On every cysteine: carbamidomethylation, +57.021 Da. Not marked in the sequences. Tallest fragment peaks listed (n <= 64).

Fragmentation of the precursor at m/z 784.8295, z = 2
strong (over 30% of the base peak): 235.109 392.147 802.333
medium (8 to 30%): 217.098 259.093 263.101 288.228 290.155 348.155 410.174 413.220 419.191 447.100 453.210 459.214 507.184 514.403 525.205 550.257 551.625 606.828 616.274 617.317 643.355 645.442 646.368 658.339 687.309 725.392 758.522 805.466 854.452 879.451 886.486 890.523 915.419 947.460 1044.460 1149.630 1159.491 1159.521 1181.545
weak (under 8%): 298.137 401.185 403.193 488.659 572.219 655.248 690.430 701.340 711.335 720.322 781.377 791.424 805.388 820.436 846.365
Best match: DFFDEIDAYYDR (prob. 99%)
Formula: C72H93N15O25 | Backbone bonds with an ion: 8 of 11 | Measured neutral mass: 1567.644 Da | Order taken from the database: D1-F2, Y10-R12
Assignments: 235.109 -> a2+ | 263.101 -> b2+ | 392.147 -> int FDE | 410.174 -> b3+ | 453.210 -> y3+ | 507.184 -> b4-H2O+ | 525.205 -> b4+ | 616.274 -> y4+ | 687.309 -> y5+ | 802.333 -> y6+ | 915.419 -> y7+ | 1044.460 -> y8+ | 1159.491 -> y9+

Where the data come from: The sample was prepared from Arabidopsis thaliana. Recorded for this sample: extract: IgG bead affinity purification, in-gel tryptic digest. Digestion enzyme: trypsin. Analysis was carried out on maXis.